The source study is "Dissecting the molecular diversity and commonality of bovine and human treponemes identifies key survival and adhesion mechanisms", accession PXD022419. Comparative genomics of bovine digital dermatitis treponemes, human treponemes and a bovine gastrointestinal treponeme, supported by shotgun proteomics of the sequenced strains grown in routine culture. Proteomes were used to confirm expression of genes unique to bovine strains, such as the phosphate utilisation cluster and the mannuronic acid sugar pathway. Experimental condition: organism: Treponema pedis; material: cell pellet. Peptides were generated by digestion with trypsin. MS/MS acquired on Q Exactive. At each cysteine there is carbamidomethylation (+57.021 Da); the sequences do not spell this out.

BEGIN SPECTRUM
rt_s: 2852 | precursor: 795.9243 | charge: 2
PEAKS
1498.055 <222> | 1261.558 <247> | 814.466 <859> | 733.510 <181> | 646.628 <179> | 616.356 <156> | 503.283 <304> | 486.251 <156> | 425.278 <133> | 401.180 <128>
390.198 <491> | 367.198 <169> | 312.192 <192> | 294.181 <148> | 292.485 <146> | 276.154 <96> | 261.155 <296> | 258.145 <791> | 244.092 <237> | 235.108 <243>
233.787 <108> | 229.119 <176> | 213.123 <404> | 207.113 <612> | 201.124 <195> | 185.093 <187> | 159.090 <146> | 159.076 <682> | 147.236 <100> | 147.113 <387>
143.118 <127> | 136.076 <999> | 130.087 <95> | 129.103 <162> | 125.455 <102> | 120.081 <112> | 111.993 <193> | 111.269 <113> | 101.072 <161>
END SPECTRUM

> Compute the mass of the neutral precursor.
1589.834 Da; that is (m/z − 1.00728) times 2.

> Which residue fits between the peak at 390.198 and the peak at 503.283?
The distance between the peaks is 113.085, which fits the residue mass of leucine or isoleucine (L/I), 113.084.

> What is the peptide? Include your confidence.
SAVLDQYPTIINEK (confidence 99%)

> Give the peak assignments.
101.072	imm Q
129.103	y(1)-H2O
130.087	y(1)-NH3
136.076	imm Y
147.113	y(1)
159.076	b(2)
201.124	internal LD-CO
229.119	internal LD
244.092	internal DQ
258.145	b(3)
276.154	y(2)
294.181	internal PTI-H2O
312.192	internal PTI
390.198	y(3)
425.278	internal PTII
486.251	b(5)
503.283	y(4)
814.466	y(7)